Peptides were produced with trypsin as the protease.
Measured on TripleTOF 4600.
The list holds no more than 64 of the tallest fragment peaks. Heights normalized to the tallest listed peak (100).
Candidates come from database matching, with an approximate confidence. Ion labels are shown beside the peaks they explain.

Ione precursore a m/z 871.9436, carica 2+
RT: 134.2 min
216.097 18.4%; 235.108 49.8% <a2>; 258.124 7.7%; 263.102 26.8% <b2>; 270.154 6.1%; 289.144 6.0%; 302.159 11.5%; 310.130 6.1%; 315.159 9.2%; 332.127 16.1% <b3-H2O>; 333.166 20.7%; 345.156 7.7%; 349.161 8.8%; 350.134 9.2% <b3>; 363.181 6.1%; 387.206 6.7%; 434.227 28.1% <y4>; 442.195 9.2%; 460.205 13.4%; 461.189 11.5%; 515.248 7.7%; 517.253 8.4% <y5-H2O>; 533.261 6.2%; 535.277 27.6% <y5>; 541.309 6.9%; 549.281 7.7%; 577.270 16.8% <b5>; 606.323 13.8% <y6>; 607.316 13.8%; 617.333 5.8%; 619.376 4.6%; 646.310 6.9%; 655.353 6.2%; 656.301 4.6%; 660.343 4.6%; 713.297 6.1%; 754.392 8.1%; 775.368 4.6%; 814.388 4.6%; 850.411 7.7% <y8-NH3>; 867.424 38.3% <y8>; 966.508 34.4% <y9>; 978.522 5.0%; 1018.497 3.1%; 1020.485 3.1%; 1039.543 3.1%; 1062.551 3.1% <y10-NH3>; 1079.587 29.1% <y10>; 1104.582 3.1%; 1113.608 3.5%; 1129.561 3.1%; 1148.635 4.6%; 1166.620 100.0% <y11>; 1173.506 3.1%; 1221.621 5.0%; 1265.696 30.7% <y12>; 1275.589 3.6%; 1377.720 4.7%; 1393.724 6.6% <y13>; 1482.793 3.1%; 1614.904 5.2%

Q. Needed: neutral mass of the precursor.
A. Neutral mass = 2 × (m/z − 1.00728) = 1741.873 Da.

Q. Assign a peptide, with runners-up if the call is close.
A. DFSQVSLVNFATTGEK
Est. probability: 0.99
Alternatives: none

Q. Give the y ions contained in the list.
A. y4, y5, y6, y8, y9, y10, y11, y12 and y13.

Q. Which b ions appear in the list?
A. b2, b3 and b5.

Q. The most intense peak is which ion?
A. The signal at m/z 1166.620 corresponds to y11, namely the last 11 residues (SLVNFATTGEK), charge 1+.